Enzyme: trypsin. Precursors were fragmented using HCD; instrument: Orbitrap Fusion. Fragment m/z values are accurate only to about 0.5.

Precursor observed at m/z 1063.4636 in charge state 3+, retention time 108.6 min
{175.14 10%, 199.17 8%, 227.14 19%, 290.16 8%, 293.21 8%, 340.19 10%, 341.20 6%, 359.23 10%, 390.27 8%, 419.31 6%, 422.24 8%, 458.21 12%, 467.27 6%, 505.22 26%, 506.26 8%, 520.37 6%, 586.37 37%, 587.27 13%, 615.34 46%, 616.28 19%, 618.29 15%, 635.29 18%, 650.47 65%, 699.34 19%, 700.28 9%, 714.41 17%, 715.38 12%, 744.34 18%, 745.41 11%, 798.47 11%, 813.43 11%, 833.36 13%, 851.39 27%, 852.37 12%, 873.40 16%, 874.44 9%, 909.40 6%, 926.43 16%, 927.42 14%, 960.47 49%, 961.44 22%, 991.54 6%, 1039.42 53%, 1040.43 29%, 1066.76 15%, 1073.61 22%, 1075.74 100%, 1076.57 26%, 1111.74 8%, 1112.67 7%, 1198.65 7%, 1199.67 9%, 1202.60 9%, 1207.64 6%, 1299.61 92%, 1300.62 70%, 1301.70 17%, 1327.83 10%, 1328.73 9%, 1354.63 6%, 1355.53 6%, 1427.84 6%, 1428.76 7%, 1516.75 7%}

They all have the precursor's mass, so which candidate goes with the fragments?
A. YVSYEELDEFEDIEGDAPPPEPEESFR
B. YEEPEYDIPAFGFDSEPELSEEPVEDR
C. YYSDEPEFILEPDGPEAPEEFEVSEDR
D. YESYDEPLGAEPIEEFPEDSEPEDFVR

The peptide is YEEPEYDIPAFGFDSEPELSEEPVEDR (B). Counting the matched b and y ions gives 3 for A, 21 for B, 5 for C and 3 for D.

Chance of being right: 99%
Interpreted peaks: 175.14 y1, 290.16 y2, 293.21 b2, 419.31 y3, 422.24 b3, 520.37 b8^2, 615.34 y5, 616.28 y5 13C, 650.47 y11^2, 744.34 y6, 745.41 y6 13C, 873.40 y7, 874.44 y7 13C, 926.43 b7, 960.47 y8, 961.44 y8 13C, 991.54 y17^2, 1039.42 b8, 1040.43 b8 13C, 1073.61 y9, 1075.74 y19^2, 1202.60 y10, 1207.64 b10, 1299.61 y11, 1300.62 y11 13C, 1354.63 b11, 1355.53 b11 13C, 1428.76 y12